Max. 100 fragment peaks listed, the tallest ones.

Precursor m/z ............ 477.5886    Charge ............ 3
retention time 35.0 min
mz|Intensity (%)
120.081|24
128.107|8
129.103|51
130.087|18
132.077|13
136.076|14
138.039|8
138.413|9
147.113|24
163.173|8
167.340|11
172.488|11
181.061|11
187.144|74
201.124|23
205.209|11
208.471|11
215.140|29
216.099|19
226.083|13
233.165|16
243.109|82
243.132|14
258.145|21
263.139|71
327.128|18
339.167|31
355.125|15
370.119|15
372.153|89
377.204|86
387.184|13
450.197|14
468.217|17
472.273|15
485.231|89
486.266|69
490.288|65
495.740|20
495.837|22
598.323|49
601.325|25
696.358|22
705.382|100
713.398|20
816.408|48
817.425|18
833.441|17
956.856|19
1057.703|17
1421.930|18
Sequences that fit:
  NQELLQSQLTEK | 99%
Modifications: none
Error: +1.9 ppm
Protein match: General vesicular transport factor p115 (USO1, O60763)
Protein positions: 745-756
Protein's organism: Homo sapiens
Neutral mass: 1429.744 Da
Fragment matches:
129.103	y(1)-H2O
130.087	y(1)-NH3
147.113	y(1)
187.144	internal LT-CO
215.140	internal LT
216.099	internal QS
226.083	b(2)-NH3
243.109	b(2)
258.145	y(2)-H2O
355.125	b(3)-NH3
372.153	b(3)
377.204	y(3)
468.217	b(4)-NH3
472.273	y(4)-H2O
485.231	b(4)
490.288	y(4)
598.323	b(5)
601.325	y(5)-NH3
705.382	y(6)
816.408	y(7)-NH3
833.441	y(7)

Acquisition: The material is from Homo sapiens. Digested with trypsin. Fragmentation: HCD.